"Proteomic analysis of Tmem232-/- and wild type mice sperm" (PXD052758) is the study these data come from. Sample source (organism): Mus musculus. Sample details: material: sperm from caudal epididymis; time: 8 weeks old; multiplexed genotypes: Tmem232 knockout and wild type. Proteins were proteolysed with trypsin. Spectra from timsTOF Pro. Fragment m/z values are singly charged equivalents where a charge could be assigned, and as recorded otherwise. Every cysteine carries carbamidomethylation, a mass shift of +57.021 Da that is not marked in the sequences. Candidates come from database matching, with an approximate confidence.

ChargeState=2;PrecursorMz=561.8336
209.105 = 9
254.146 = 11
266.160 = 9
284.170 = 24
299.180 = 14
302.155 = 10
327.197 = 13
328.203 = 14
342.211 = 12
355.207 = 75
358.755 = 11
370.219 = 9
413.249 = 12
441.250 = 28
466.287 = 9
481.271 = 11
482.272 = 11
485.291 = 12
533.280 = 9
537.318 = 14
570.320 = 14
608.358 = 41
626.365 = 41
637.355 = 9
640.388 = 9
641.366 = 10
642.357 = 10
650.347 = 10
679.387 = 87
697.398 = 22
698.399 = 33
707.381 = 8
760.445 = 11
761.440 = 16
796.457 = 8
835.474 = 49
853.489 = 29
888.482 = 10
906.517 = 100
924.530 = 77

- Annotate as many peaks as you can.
  266.160 = y2-H2O; 284.170 = y2; 327.197 = b4; 608.358 = y6-H2O; 626.365 = y6; 679.387 = y7-H2O; 697.398 = y7; 796.457 = y8; 835.474 = y9-H2O; 853.489 = y9; 906.517 = y10-H2O; 924.530 = y10

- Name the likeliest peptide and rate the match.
  #1 VVAGVATALGHK - secure, 99%